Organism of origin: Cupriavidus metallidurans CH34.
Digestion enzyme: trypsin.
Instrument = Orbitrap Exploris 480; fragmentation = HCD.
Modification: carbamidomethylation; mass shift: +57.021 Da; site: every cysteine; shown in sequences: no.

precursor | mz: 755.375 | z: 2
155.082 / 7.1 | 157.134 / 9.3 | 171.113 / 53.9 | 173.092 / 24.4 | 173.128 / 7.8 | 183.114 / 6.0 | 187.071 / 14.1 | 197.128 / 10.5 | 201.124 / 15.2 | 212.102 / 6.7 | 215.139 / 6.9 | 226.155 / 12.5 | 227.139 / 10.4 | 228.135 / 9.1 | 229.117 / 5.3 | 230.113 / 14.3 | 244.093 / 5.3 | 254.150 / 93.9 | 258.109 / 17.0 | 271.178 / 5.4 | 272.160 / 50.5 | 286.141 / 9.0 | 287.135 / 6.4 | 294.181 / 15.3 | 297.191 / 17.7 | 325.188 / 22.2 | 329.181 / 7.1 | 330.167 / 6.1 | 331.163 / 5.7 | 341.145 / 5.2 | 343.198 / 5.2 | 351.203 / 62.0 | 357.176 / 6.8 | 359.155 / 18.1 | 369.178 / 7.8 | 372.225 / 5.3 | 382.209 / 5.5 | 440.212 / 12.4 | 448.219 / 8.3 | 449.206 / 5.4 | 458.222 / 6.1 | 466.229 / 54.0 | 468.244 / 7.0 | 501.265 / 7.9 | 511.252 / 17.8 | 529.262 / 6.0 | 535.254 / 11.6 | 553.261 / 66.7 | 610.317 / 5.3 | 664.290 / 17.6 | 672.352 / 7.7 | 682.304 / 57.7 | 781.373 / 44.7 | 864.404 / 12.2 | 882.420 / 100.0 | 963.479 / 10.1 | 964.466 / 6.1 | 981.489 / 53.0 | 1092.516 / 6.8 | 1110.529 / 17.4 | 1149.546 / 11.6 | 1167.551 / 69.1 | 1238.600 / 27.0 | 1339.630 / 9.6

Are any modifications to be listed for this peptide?
Yes (deamidation on N12).

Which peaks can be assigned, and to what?
294.181 y2 +FK, 351.203 y3 +G, 466.229 y4 +N(deam), 553.261 y5 +S, 682.304 y6 +E, 781.373 y7 +V, 882.420 y8 +T, 981.489 y9 +V, 1110.529 y10 +E, 1167.551 y11 +G, 1238.600 y12 +A, 1339.630 y13 +T, 171.113 b2 +GL, 272.160 b3 +T, 343.198 b4 +A, 529.262 b6 +GE, 448.219 y4-H2O, 449.206 y4-NH3, 535.254 y5-H2O, 664.290 y6-H2O, 864.404 y8-H2O, 963.479 y9-H2O, 964.466 y9-NH3, 1092.516 y10-H2O, 1149.546 y11-H2O, 254.150 b3-H2O, 325.188 b4-H2O, 382.209 b5-H2O, 511.252 b6-H2O, 610.317 b7-H2O, 501.265 a6, 155.082 internal TA-H2O, 173.092 internal TA, 173.128 internal VT-CO, 183.114 internal VT-H2O, 187.071 internal GE, 197.128 internal LT-H2O, 201.124 internal VT, 212.102 internal TAG-H2O, 215.139 internal LT, 229.117 internal EV, 230.113 internal TAG, 258.109 internal AGE, 286.141 internal GEV, 330.167 internal EVT, 357.176 internal AGEV, 359.155 internal TAGE

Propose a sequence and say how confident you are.
1. GLTAGEVTVESN(deam)GFK (0.99)

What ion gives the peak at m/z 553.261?
m/z 553.261 is y5: the last 5 residues (SNGFK), charge 1+.